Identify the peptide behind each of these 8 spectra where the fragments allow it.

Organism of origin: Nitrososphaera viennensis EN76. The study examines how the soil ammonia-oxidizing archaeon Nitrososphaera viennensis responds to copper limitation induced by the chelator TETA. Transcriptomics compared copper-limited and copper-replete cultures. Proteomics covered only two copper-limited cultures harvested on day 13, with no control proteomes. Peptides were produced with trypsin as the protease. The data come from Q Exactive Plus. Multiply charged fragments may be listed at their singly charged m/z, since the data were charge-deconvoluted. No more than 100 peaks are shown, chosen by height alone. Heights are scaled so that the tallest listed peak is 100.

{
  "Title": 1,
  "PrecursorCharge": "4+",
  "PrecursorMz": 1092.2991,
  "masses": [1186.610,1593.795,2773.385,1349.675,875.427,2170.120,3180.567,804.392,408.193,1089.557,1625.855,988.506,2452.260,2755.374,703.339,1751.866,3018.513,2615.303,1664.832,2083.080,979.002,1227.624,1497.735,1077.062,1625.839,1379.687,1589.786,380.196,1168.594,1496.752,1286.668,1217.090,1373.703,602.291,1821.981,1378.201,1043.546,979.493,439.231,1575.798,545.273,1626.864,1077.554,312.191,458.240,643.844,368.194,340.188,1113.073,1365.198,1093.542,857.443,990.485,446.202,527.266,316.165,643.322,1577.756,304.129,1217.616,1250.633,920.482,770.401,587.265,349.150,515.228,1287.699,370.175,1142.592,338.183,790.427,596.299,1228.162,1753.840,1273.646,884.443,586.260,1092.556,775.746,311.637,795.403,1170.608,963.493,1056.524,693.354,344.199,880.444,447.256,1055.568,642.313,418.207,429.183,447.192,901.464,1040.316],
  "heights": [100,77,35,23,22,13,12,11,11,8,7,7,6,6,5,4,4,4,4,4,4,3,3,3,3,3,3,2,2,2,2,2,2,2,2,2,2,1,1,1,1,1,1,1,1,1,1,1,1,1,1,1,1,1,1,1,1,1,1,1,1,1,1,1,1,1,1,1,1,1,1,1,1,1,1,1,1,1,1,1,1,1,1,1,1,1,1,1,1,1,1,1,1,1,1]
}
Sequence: VEIGAGDKKKEMPLEPVFNSPGQYSAPFYPTIATTYTYR
Confidence in the match: secure, 99%
Theoretical neutral mass: 4365.1668 Da
Precursor neutral mass: 4365.167 Da
Annotation:
338.18 → y(2)+
439.23 → y(3)+
602.29 → y(4)+
703.34 → y(5)+
804.39 → y(6)+
875.43 → y(7)+
988.51 → y(8)+
1089.56 → y(9)+
1186.61 → y(10)+
1349.68 → y(11)+
1496.75 → y(12)+
1593.80 → y(13)+
1664.83 → y(14)+
1751.87 → y(15)+
642.31 → b(7)+
770.40 → b(8)+
1286.67 → b(12)+
643.84 → b(12)++
1625.86 → b(15)+
1821.98 → b(17)+
2083.08 → b(19)+
2170.12 → b(20)+
2452.26 → b(23)+
2615.30 → b(24)+
901.46 → b(25)+++
2773.39 → b(26)+
3180.57 → b(29)+
1168.59 → y(10)-H2O+
1575.80 → y(13)-H2O+
1077.06 → b(20)-NH3++
1217.62 → b(23)-H2O++
2755.37 → b(26)-H2O+
1378.20 → b(26)-H2O++
312.19 → int(PTI)
316.17 → int(APF)
340.19 → int(PLE)
344.20 → int(PVF)
349.15 → int(FNS)
370.18 → int(SPGQ)
408.19 → int(PFY)
446.20 → int(FNSP)
458.24 → int(PVFN)
545.27 → int(PVFNS)
1077.55 → b(20)-NH3++ M+1
1626.86 → b(15)+ M+1

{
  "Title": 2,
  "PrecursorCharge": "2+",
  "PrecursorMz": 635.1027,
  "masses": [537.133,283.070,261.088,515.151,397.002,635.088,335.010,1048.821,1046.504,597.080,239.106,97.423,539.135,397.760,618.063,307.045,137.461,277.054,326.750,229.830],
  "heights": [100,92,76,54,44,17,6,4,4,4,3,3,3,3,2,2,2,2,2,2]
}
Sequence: unknown
Precursor neutral mass: 1268.191 Da

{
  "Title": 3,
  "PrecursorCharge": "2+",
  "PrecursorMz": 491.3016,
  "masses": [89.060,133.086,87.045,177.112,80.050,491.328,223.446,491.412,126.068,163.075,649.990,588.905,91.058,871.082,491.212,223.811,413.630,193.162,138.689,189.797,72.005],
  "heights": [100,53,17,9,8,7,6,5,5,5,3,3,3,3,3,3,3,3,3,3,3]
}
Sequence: no reliable match
Precursor neutral mass: 980.589 Da

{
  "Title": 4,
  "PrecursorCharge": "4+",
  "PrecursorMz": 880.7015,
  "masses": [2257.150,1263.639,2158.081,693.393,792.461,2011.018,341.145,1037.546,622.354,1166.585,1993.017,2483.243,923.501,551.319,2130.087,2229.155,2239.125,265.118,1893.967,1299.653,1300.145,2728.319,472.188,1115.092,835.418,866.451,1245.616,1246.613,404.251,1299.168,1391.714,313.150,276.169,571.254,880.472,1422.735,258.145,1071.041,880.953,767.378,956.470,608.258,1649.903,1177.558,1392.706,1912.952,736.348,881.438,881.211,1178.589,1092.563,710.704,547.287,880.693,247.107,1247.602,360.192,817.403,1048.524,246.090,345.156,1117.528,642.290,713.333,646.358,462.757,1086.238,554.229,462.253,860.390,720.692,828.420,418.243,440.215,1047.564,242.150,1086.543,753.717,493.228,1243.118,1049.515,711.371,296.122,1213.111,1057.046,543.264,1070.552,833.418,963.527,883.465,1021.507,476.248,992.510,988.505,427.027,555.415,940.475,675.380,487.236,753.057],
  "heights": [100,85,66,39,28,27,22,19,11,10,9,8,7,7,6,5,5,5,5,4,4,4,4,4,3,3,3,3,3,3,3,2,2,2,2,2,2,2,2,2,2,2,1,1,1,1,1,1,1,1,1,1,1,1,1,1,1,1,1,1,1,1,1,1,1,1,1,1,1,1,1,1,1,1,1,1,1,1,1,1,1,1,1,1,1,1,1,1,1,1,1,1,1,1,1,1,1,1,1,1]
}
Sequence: unknown
Precursor neutral mass: 3518.777 Da

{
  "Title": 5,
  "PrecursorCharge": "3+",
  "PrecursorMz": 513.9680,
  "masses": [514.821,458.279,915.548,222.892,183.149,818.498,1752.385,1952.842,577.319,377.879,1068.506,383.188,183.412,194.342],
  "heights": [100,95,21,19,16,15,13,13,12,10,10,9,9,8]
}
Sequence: unknown
Precursor neutral mass: 1538.882 Da

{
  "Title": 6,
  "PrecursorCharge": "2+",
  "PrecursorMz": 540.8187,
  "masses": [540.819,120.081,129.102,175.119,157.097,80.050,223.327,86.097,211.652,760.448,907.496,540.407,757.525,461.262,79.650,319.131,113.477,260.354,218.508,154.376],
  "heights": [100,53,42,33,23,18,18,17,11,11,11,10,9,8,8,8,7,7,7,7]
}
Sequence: unidentified
Precursor neutral mass: 1079.623 Da

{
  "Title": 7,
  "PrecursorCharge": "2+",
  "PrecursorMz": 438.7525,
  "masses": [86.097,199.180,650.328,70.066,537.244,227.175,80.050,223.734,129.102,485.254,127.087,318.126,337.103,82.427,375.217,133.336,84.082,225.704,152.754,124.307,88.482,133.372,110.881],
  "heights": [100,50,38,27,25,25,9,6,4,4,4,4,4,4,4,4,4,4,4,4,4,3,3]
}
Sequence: LLLTTC[+57.0215]R
Confidence in the match: outside chance, 25%
Precursor neutral mass: 875.490 Da
Annotation:
537.24 → y(4)+
650.33 → y(5)+
227.18 → b(2)+
318.13 → y(2)-NH3+
199.18 → a(2)+
86.10 → imm(L/I)

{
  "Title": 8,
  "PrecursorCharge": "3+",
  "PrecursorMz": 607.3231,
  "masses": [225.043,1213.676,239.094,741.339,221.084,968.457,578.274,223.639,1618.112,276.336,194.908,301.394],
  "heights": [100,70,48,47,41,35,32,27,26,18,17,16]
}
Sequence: RPGKVQSVNIYMGNTR
Confidence in the match: uncertain, 60%
Precursor neutral mass: 1818.947 Da
Annotation:
578.27 → y(5)+
741.34 → y(6)+
968.46 → y(8)+